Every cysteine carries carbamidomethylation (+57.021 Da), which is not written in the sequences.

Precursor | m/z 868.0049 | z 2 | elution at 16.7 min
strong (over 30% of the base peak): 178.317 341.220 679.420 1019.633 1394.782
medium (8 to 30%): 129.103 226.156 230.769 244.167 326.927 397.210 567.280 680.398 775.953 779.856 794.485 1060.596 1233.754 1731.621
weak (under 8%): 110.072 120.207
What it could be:
1. ALTESTLPKPVQ[Deamidated]KPPK, likely, 80%
2. other, unlikely, 20%
Precursor neutral mass: 1733.995 Da
Ions assigned:
y1-H2O: 129.103
y2-H2O: 226.156
y2: 244.167
y3: 341.220
b4-H2O: 397.210
int PKPVQ[Deamidated]K: 679.420
y6-NH3: 680.398
y14^2+: 775.953
y7: 794.485
y9: 1019.633
y11: 1233.754
b13: 1394.782

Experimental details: Origin (species): Homo sapiens. Sample conditions: strain: HepG2; material: cell lysate; extract: biotinylated RNA probe streptavidin pull-down; fraction: gel band 05. Enzyme used for proteolysis: trypsin. The spectra were recorded on Orbitrap Fusion Lumos.